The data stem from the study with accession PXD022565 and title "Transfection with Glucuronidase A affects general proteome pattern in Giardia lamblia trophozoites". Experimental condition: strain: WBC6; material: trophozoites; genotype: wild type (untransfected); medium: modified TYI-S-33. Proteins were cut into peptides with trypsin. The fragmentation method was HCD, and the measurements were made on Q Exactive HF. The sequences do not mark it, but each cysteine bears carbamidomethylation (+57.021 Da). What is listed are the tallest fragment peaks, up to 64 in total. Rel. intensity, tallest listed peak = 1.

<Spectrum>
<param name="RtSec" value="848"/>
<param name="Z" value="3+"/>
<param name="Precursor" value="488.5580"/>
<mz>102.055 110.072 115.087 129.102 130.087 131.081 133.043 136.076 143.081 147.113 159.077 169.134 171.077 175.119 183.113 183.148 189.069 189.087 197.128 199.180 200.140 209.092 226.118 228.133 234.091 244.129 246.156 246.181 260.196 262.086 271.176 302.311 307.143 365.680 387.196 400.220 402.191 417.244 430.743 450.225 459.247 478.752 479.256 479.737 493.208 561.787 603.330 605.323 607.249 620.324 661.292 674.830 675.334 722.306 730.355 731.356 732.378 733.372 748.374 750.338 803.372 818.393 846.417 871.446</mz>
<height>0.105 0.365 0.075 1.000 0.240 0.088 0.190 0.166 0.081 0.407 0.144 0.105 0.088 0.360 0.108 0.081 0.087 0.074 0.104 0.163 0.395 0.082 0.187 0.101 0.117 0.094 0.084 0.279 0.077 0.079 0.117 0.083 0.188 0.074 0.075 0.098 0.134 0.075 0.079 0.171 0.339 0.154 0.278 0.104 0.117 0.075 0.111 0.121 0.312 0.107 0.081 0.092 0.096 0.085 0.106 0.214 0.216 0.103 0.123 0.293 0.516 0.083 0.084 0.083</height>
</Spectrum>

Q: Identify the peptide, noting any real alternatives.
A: CTGDKVPVNGECK
Estimated confidence: very high

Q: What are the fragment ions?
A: [(102.06, "Imm-E"), (129.10, "y1-H2O"), (130.09, "y1-NH3"), (133.04, "a1"), (147.11, "y1"), (234.09, "a2"), (262.09, "b2"), (307.14, "y2"), (400.22, "int(GDKV)"), (402.19, "y7 2+"), (493.21, "y4"), (607.25, "y5"), (661.29, "b6"), (803.37, "y7")]

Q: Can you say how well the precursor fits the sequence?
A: theoretical_mz=488.5588; error=-1.6 ppm.

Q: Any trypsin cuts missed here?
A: 1 (after K5).

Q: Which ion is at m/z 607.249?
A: The annotation at m/z 607.249 is y5, which stands for the last 5 residues (NGECK), charge 1+.